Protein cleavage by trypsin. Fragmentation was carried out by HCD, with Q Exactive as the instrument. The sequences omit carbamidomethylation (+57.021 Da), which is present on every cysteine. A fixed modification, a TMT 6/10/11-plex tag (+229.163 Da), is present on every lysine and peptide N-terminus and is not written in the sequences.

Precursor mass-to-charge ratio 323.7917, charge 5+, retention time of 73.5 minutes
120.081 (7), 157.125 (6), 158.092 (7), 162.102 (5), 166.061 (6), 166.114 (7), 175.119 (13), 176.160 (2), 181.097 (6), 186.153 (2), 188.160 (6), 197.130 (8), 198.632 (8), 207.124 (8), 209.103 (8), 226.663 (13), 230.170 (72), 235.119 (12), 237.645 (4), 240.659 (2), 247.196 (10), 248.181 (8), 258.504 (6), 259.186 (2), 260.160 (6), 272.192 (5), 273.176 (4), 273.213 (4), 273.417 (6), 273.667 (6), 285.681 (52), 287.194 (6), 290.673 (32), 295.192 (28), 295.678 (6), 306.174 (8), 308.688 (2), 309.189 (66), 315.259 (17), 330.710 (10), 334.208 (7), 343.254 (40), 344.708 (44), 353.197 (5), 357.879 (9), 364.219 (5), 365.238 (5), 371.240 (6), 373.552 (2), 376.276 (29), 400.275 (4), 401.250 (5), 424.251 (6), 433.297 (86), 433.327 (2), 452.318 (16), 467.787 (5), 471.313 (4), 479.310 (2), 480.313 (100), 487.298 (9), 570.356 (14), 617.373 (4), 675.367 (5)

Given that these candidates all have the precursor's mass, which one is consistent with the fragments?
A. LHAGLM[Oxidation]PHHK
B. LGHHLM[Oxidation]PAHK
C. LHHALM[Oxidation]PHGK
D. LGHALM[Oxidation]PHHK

LHHALM[Oxidation]PHGK, option C. b and y ion matches: 4 for A, 3 for B, 12 for C and 3 for D.

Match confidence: secure
Explained peaks:
internal PH-CO 207.12
internal HA 209.10
cleaved tag 230.17
internal PH 235.12
b2++ 240.66
y3++ 285.68
b3++ 309.19
a1 315.26
y4++ 334.21
b1 343.25
b4++ 344.71
y1 376.28
b5++ 401.25
y2 433.30
a2 452.32
b2 480.31
y3 570.36
b3 617.37